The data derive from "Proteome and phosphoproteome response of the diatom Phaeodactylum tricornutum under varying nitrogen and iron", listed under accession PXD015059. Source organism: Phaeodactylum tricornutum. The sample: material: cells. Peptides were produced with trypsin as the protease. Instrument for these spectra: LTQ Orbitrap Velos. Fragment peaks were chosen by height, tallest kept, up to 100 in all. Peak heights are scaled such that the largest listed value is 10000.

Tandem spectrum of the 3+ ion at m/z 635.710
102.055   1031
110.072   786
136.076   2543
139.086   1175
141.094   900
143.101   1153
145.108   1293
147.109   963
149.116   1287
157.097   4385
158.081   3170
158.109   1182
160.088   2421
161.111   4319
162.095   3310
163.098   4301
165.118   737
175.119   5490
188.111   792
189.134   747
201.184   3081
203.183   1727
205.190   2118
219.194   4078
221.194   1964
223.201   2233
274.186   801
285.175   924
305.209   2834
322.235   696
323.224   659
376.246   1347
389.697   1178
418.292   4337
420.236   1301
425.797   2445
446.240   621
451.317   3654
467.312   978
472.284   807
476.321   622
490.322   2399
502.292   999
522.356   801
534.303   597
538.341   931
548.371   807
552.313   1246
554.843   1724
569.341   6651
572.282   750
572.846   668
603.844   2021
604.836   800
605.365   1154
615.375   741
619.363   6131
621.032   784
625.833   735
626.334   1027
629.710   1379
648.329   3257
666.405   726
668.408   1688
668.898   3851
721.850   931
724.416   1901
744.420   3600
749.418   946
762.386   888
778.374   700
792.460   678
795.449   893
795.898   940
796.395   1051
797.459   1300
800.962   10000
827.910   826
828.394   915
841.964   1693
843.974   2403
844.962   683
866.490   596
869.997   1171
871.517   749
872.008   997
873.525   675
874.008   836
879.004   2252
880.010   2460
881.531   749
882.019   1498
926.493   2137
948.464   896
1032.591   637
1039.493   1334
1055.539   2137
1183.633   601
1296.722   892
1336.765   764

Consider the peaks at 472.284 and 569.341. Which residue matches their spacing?
Measured gap 97.057 versus residue mass 97.053: a match to proline (P).

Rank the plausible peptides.
(itraq8)-LK(itraq8)EEEVPPTVR (99%)

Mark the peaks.
175.119 -> y1, 274.186 -> y2, 472.284 -> y4, 569.341 -> y5, 285.175 -> y5++, 668.408 -> y6, 797.459 -> y7, 926.493 -> y8, 1055.539 -> y9, 744.420 -> y10++, 418.292 -> b1, 425.797 -> b2++, 490.322 -> b3++, 554.843 -> b4++, 619.363 -> b5++, 668.898 -> b6++, 552.313 -> y5-NH3, 629.710 -> p-H2O+++, 102.055 -> Imm-E, 305.209 -> intact tag

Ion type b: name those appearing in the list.
b1, b2, b3, b4, b5 and b6.

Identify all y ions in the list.
y1, y2, y4, y5, y6, y7, y8, y9 and y10.